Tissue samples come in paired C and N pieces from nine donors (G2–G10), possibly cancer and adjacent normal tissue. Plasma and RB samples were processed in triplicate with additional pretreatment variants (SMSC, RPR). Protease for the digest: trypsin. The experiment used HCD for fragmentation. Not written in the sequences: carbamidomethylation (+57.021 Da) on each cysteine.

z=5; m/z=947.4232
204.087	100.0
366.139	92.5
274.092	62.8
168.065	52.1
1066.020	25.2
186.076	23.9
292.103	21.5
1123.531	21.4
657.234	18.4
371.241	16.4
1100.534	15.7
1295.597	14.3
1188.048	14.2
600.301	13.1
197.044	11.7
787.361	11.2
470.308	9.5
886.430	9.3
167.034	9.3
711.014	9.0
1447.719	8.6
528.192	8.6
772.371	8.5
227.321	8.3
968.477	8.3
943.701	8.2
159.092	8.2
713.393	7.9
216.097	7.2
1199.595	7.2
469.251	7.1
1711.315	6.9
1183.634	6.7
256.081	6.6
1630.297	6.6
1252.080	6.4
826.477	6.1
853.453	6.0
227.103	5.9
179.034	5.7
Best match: no reliable match
Observed mass: 4732.080 Da